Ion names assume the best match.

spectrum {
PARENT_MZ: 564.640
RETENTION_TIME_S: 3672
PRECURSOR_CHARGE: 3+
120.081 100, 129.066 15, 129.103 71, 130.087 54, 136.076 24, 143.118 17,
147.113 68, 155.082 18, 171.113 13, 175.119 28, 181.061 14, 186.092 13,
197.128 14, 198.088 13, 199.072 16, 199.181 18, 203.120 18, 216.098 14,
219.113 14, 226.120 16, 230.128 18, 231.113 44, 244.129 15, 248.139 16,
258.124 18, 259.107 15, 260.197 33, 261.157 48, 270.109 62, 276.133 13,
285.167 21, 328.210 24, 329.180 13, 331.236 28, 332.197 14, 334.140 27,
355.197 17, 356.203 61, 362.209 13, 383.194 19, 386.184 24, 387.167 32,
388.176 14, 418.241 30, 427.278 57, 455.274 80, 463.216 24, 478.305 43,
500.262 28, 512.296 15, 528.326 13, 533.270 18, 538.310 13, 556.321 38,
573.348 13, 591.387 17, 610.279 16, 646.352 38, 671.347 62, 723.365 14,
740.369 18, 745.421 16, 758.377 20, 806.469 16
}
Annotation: 147.113 = y1, 260.197 = y2, 331.236 = y3, 478.305 = y4, 591.387 = y5, 806.469 = y7, 285.167 = b2, 356.203 = b3, 455.274 = b4, 556.321 = b5, 671.347 = b6, 758.377 = b7, 129.103 = y1-H2O, 130.087 = y1-NH3, 538.310 = b5-H2O, 740.369 = b7-H2O, 328.210 = a3, 427.278 = a4, 528.326 = a5, 143.118 = internal-AV-CO, 171.113 = internal-AV, 198.088 = internal-SQ-H2O, 216.098 = internal-SQ, 219.113 = internal-FA, 329.180 = internal-NTL, 332.197 = internal-LFA, 362.209 = internal-TLF, 120.081 = immonium F
Candidates, best first:
- RQAVTN(deam)SQNTLFAIK: very high
Modified residues: deamidation on N6
Chemical formula: C73H122N22O24
Theoretical neutral mass: 1690.9002 Da
Share of listed intensity explained: 55%
Taxon: Proteus mirabilis
Residues whose order the peaks leave open: R1-Q2, N9-T10

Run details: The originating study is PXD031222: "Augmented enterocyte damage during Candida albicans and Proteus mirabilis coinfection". The study covers Candida albicans and Proteus mirabilis HI4320. Experimental condition: strain: HI4320; medium: KBM cell culture medium; treatment: none (unconditioned medium); time: 5 h. Digestion enzyme: trypsin. Measured on Q Exactive HF.